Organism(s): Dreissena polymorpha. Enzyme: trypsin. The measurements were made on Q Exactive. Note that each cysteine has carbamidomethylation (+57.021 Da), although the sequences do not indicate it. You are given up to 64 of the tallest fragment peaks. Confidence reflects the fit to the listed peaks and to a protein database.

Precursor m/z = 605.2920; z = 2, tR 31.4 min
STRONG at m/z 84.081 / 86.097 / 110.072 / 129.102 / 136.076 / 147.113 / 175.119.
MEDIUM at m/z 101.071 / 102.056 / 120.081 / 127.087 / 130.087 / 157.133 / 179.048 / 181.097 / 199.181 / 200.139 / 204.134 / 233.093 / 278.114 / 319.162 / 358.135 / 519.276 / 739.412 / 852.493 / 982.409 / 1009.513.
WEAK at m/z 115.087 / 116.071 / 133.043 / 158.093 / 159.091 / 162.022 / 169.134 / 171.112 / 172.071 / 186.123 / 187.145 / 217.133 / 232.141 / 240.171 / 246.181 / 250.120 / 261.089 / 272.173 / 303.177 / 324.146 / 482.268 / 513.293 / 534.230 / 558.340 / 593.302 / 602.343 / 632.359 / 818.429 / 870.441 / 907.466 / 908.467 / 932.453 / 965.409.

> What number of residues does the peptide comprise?
Its length is 11 residues.

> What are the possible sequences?
* YNNGEITVDGK (99%)

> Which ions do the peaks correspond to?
[(84.081, "immonium K-17"), (86.097, "immonium L/I"), (102.056, "immonium E"), (129.102, "y1-18"), (130.087, "y1-17"), (136.076, "immonium Y"), (147.113, "y1"), (186.123, "y2-18"), (204.134, "y2"), (250.120, "a2"), (261.089, "b2-17"), (278.114, "b2"), (319.162, "y3"), (519.276, "y5"), (632.359, "y6"), (818.429, "y8"), (932.453, "y9")]

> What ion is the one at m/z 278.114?
At m/z 278.114 the ion is b2, which denotes the first 2 residues (YN), charge 1+.

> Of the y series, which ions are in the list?
y1, y2, y3, y5, y6, y8 and y9.

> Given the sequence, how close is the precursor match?
Taking 605.2909 as the calculated m/z, the error equals +1.7 ppm.

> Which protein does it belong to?
AP-3 complex subunit delta domain-containing protein (DPMN_085914, A0A9D4BKP6), residues 1250 to 1260.